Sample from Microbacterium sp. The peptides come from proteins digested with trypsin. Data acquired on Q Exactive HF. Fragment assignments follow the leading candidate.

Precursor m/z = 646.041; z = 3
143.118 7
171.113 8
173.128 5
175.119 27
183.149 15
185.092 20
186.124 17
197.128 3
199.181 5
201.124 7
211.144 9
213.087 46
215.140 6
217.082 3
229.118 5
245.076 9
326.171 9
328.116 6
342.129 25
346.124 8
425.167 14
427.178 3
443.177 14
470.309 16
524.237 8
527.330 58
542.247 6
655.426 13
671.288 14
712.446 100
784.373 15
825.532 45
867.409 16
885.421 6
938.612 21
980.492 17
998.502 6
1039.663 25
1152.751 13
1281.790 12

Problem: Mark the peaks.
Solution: 712.446 y7 | 527.330 y5 | 213.087 internal-PD | 825.532 y8 | 175.119 y1 | 1039.663 y10 | 342.129 internal-PDE | 938.612 y9 | 185.092 internal-PD-CO | 186.124 internal-GK | 980.492 b9-H2O | 470.309 y4 | 183.149 a2 | 784.373 b7 | 443.177 internal-PDET | 671.288 internal-PDETVE | 1152.751 y11 | 655.426 y6 | 1281.790 y12 | 245.076 internal-DE | 211.144 b2 | 326.171 b3 | 346.124 internal-DET | 171.113 internal-IG | 201.124 internal-TV | 143.118 internal-IG-CO | 328.116 internal-DET-H2O | 542.247 internal-PDETV | 998.502 b9 | 215.140 internal-LT | 229.118 internal-VE | 173.128 internal-TV-CO | 217.082 internal-DE-CO | 197.128 internal-PV

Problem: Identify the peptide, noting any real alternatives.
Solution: IPDETVELTLIGKGPVVR (confidence 99%)

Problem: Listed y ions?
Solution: y1, y4, y5, y6, y7, y8, y9, y10, y11 and y12.

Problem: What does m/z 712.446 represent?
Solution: At m/z 712.446 the ion is y7, which denotes the last 7 residues (GKGPVVR), charge 1+.

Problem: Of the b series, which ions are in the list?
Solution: b2, b3, b7 and b9.

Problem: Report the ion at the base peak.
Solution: Peak m/z 712.446 -> y7: the last 7 residues (GKGPVVR), charge 1+.